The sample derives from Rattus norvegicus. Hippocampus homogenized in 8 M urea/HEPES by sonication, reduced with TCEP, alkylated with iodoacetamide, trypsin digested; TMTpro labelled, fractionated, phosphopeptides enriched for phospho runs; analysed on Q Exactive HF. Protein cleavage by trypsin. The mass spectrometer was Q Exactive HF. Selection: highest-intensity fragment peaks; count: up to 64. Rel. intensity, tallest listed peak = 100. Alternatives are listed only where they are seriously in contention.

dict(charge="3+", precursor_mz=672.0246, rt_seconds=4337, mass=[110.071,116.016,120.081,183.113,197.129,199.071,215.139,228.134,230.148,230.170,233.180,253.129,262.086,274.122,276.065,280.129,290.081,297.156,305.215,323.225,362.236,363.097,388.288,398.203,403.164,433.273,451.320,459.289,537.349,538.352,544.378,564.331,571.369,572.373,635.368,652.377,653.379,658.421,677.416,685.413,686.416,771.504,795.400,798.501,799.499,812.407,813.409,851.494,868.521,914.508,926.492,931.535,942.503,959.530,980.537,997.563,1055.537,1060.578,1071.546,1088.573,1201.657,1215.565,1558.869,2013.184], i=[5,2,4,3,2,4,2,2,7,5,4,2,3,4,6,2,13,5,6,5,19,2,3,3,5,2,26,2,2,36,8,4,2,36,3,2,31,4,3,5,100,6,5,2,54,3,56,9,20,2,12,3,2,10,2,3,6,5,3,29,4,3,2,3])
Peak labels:
mz,ion
451.320,y1
538.352,y2
653.379,y3
813.409,y4
926.492,y5
1055.537,y6
1215.565,y7
362.236,b1
459.289,b2
572.373,b3
686.416,b4
799.499,b5
959.530,b6
1088.573,b7
1201.657,b8
635.368,y3-18
795.400,y4-18
398.203,y4-18(2+)
942.503,b6-17
1071.546,b7-17
544.378,a3
658.421,a4
771.504,a5
931.535,a6
1060.578,a7
228.134,internal LN
262.086,internal C[+57.0215]E-28
274.122,internal LC[+57.0215]
276.065,internal C[+57.0215]D
290.081,internal C[+57.0215]E
363.097,internal C[+57.0215]DS
403.164,internal LC[+57.0215]E
305.215,cleaved tag
Matches:
  [+304.2071]-GPLNLC[+57.0215]EIC[+57.0215]DSK[+304.2071]: 99%
Modifications: a TMTpro tag on the N-terminus, carbamidomethylation on C6, carbamidomethylation on C9 and a TMTpro tag on K12; Bond coverage: 11 of 11; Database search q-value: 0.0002; Organism: Rattus norvegicus; Observed mass: 2013.052 Da; Residues the ladder does not order: none